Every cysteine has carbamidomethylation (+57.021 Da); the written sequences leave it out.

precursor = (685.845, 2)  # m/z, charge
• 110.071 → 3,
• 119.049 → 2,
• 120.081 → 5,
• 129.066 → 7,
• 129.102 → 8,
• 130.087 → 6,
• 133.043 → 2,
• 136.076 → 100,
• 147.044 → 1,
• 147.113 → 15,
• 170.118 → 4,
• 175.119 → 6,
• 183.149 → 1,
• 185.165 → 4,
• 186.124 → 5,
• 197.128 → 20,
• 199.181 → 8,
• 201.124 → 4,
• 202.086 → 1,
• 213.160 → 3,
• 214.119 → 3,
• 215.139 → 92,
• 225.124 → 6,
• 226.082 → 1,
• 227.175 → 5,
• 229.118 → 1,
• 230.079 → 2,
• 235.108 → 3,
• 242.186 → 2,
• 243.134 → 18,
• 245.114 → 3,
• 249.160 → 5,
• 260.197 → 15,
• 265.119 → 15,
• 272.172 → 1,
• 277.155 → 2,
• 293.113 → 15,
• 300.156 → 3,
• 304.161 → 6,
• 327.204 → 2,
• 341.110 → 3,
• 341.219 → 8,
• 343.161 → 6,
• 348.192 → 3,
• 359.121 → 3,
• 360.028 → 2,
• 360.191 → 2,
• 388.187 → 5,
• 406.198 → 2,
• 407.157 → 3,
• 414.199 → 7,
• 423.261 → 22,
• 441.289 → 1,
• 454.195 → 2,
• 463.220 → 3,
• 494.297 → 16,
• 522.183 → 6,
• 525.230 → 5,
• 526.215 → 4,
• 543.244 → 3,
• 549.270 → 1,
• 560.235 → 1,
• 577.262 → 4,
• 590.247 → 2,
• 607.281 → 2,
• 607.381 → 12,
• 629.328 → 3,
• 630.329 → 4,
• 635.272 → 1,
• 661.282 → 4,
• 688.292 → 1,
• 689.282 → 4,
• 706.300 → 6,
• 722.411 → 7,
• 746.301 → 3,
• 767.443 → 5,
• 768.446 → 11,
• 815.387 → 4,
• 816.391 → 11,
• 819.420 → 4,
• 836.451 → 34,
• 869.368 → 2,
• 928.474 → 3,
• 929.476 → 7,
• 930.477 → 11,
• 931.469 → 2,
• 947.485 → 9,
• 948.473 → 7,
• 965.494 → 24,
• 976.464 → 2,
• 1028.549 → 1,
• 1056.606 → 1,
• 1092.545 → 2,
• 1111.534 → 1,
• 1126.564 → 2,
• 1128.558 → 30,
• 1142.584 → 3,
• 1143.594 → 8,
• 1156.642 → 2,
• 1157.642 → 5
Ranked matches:
  EIYENDLAYLK	secure
Elemental formula: C63H95N13O21 | Calculated monoisotopic mass: 1369.6765 Da | Bond coverage: 9 of 10 | Protein match: Methylenetetrahydrofolate reductase (LOC101255258, A0A3Q7IQV2) | Protein positions: 170-180 | Order not shown by the fragments: E1-I2
Fragment assignments: y1 = 147.11, y2 = 260.20, y3 = 423.26, y4 = 494.30, y5 = 607.38, y6 = 722.41, y7 = 836.45, y8 = 965.49, y9 = 1128.56, b2 = 243.13, b3 = 406.20, y1-H2O = 129.10, y1-NH3 = 130.09, y2-H2O = 242.19, y7-NH3 = 819.42, y8-H2O = 947.49, y8-NH3 = 948.47, y9-NH3 = 1111.53, b2-H2O = 225.12, b3-H2O = 388.19, b6-H2O = 746.30, a2 = 215.14, int(DL-CO) = 201.12, int(DL) = 229.12, int(ND) = 230.08, int(AY) = 235.11, int(IY-CO) = 249.16, int(YE-CO) = 265.12, int(IY) = 277.16, int(YE) = 293.11, int(DLA) = 300.16, int(END-H2O) = 341.11, int(NDL) = 343.16, int(LAY) = 348.19, int(END) = 359.12, int(YEN) = 407.16, int(NDLA) = 414.20, int(DLAY) = 463.22, int(YEND) = 522.18, imm. Y = 136.08

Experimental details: Sampled organism(s): Solanum lycopersicum. Sample details: strain: Micro-Tom; material: stamens from 10 mm floral buds. The protease used was trypsin. Run on Q Exactive.